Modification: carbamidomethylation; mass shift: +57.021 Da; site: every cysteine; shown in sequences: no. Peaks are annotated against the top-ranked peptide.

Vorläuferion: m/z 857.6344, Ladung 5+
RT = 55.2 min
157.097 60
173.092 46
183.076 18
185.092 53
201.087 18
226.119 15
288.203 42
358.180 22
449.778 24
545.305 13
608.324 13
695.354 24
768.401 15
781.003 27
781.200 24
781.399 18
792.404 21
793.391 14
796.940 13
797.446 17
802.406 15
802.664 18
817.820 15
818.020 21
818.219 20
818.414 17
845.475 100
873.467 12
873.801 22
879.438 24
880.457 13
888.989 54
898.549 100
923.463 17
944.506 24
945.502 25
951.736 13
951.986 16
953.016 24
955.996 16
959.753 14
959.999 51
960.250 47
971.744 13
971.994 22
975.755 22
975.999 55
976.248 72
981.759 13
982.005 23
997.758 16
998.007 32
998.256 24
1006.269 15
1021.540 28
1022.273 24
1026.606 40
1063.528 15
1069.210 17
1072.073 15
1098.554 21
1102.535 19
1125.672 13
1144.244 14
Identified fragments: {"y2 +LR": 288.203, "y4 +QE": 545.305, "y7 +PKK": 898.549, "y7++": 449.778, "y8 +Q": 1026.606, "y9 +V": 1125.672, "y13++": 796.940, "y14++ +P": 845.475, "y15++ +S": 888.989, "y16++ +Q": 953.016, "y17++ +H": 1021.540, "y18++ +T": 1072.073, "y22+++": 873.467, "y27+++": 1069.210, "b2 +EA": 201.087, "y16-NH3++": 944.506, "b2-H2O": 183.076, "a2": 173.092, "int PLM[+15.9949]": 358.180, "int PLM[+15.9949]IH": 608.324, "int PLM[+15.9949]IHS": 695.354, "y13++ isotope": 797.446, "y22+++ isotope": 873.801}
Hits: {"EAPSPLM[+15.9949]IHSPQM[+15.9949]SQFQSLTHQSPPQQNVQPKKQELR": "high"}
Theoretical neutral mass: 4283.1216 Da
Intensity explained: 41%
Cleavages seen: 14 of 36
Species: Homo sapiens
Residues whose order the peaks leave open: E1-A2, P3-S10, P11-Q15, F16-L19, P25-N28, P31-K33, Q34-E35, L36-R37

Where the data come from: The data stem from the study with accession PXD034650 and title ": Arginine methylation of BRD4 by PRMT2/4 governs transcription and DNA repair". The sample under study is from Homo sapiens. The study asks how PRMT2/4-mediated arginine methylation regulates BRD4 in transcription and DNA repair. Myc-BRD4 expressed in HEK293T cells was immunoprecipitated, gel-separated and digested to map arginine methylation sites by LC-MS/MS. Conditions of this sample: strain: HEK293T; material: Myc-BRD4 immunoprecipitate gel band; genotype: overexpression of Myc-BRD4. The sample was digested using trypsin. Recorded with HCD fragmentation (instrument: Orbitrap Fusion Lumos).